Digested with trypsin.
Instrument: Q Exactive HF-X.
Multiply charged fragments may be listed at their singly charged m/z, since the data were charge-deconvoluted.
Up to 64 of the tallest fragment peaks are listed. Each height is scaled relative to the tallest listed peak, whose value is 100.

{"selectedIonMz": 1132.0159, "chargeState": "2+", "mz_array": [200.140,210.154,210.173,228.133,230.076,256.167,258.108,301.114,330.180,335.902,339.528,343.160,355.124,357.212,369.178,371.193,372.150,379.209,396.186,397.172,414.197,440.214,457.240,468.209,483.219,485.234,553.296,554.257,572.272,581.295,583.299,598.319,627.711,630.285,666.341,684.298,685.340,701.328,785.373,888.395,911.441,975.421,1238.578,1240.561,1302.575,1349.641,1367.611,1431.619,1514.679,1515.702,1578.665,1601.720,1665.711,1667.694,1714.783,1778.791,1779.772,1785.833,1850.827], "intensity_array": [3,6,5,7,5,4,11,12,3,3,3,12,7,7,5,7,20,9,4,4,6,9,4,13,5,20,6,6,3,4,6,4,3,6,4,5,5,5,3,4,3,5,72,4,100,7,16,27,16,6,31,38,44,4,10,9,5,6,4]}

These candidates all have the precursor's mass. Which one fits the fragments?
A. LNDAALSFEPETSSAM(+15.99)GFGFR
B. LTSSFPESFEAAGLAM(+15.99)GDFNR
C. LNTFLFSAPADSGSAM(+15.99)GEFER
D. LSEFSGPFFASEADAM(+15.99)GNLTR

Option A, LNDAALSFEPETSSAM(+15.99)GFGFR. Number of matched b and y ions: 15 for A, 0 for B, 1 for C and 0 for D.

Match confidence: 0.99
Identified fragments: 200.140 -> a2, 228.133 -> b2, 230.076 -> int(ND), 256.167 -> int(AAL), 258.108 -> int(DAA), 301.114 -> int(NDA), 343.160 -> b3, 371.193 -> int(DAAL), 372.150 -> int(NDAA), 379.209 -> y3, 396.186 -> b4-18, 397.172 -> b4-17, 414.197 -> b4, 457.240 -> a5, 468.209 -> b5-17, 485.234 -> b5, 581.295 -> b6-17, 583.299 -> y5, 598.319 -> b6, 685.340 -> b7, 888.395 -> y8, 975.421 -> y9, 1238.578 -> y12-64, 1302.575 -> y12, 1367.611 -> y13-64, 1431.619 -> y13, 1514.679 -> y14-64, 1515.702 -> b15-18, 1578.665 -> y14, 1601.720 -> y15-64, 1665.711 -> y15, 1778.791 -> y16, 1785.833 -> y17-64